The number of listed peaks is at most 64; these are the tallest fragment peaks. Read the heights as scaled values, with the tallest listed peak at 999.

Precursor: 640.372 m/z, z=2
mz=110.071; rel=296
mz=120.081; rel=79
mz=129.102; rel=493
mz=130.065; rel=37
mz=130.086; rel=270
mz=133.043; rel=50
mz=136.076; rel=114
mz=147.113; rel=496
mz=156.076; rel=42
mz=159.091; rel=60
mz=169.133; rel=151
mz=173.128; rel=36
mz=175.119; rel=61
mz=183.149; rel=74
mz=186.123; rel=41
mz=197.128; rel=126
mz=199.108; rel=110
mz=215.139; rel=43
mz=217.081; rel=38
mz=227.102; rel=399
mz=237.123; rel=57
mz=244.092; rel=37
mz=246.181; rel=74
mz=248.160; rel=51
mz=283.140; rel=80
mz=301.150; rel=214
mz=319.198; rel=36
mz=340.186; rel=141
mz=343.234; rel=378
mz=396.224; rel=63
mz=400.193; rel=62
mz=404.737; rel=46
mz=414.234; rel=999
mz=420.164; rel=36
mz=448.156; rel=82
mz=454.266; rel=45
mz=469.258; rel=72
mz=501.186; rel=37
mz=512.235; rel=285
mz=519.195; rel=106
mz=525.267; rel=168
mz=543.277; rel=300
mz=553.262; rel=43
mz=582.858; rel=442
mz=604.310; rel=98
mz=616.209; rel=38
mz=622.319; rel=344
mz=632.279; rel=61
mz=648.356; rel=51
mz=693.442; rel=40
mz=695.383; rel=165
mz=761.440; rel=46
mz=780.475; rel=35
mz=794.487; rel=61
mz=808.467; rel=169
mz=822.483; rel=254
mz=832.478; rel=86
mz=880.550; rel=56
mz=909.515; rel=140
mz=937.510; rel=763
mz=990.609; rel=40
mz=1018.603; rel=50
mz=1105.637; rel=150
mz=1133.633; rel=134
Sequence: DQRPVVLEPVK, probability 99%
Mods: none; Share of listed intensity explained: 44%; Bond coverage: 8 of 10; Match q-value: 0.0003; From protein: Microtubule associated protein 6 (MAP6, E1B919); Residues: 836-846; Protein's organism: Bos taurus; Observed mass: 1278.729 Da; Termini: one end was not made by the enzyme; Order taken from the database: P4-V6
Interpreted peaks: y(1) (147.113); y(2) (246.181); y(3) (343.234); y(8) (880.550); y(10)(2+) (582.858); b(2) (244.092); b(3) (400.193); b(6) (695.383); b(7) (808.467); b(7)(2+) (404.737); b(8) (937.510); b(8)(2+) (469.258); b(10) (1133.633); y(1)-H2O (129.102); y(1)-NH3 (130.086); y(4)-H2O (454.266); b(7)-NH3(2+) (396.224); a(7) (780.475); a(8) (909.515); a(10) (1105.637); internal LEP (340.186)

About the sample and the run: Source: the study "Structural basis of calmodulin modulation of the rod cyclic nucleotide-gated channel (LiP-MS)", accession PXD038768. The sample derives from Bos taurus. Recorded for this sample: material: rod outer segment membranes. Protein cleavage by trypsin. The instrument in this experiment was Orbitrap Exploris 480; ions were fragmented by HCD.